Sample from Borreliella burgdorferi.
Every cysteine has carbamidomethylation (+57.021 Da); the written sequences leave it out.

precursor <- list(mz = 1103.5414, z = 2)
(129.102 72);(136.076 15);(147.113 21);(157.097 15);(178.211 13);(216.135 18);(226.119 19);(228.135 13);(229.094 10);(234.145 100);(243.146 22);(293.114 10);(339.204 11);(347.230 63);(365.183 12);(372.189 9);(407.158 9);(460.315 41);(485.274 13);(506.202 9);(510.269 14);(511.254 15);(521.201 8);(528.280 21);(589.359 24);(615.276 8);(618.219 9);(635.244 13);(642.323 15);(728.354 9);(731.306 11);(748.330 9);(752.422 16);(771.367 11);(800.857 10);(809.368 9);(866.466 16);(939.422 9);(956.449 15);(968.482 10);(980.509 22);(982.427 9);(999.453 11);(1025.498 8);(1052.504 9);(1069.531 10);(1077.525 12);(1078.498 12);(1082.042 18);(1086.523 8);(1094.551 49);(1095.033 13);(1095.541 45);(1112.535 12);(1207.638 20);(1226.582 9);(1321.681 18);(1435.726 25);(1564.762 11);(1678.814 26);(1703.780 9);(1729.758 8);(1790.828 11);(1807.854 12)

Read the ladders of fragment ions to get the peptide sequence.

The precursor at m/z 1103.5414 with charge 2+ has a neutral mass of 2205.068 Da.

Starting from water plus a proton (19.018), the y series reads from the C-terminus:
y1 147.113: +128.095 = K
y2 234.145: +87.032 = S
y3 347.230: +113.085 = L/I
y4 460.315: +113.085 = L/I
y5 589.359: +129.044 = E
y6 752.422: +163.063 = Y
y7 866.466: +114.044 = N
y8 980.509: +114.043 = N
y9 1094.551: +114.042 = N
y10 1207.638: +113.087 = L/I
y11 1321.681: +114.043 = N
y12 1435.726: +114.045 = N
y13 1564.762: +129.036 = E
y14 1678.814: +114.052 = N
y15 1807.854: +129.040 = E
Interval from the last y ion to the full peptide (MH+): 398.22 = an unresolved gap

b ions: N-terminus first, starting mass one proton (1.007):
b? 771.367: +770.360 = an unresolved gap
b? 999.453: +228.086 = perhaps M + P, or N + N (order unknown)
b? 1112.535: +113.082 = L/I
b? 1226.582: +114.047 = N

Combined: [398.22 Da]ENENNLNNNYELLSK. These steps give only the mass of each gap. I and L are not distinguished.

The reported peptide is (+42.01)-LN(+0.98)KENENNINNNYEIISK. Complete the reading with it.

(+42.01)-LN(+0.98)K weighs 398.217, for the gap of 398.22.
The whole peptide comes to 2205.055 Da, against 2205.068 measured.

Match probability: 90%
Peak assignments: 129.10 is y1-18, 136.08 is imm. Y, 147.11 is y1, 216.14 is y2-18, 228.14 is internal NI, 229.09 is internal NN, 234.15 is y2, 293.11 is internal YE, 347.23 is y3, 372.19 is internal KEN, 407.16 is internal NYE, 460.32 is y4, 506.20 is internal NNNY, 521.20 is internal NNYE, 589.36 is y5, 752.42 is y6, 771.37 is b6, 800.86 is b13-17^2, 809.37 is b13^2, 866.47 is y7, 968.48 is y16^2, 980.51 is y8, 982.43 is b8-17, 999.45 is b8, 1077.53 is y9-17, 1094.55 is y9, 1095.03 is precursor-17^2, 1095.54 is y9+i, 1112.54 is b9, 1207.64 is y10, 1226.58 is b10, 1321.68 is y11, 1435.73 is y12, 1564.76 is y13, 1678.81 is y14, 1729.76 is b14-17, 1790.83 is y15-17, 1807.85 is y15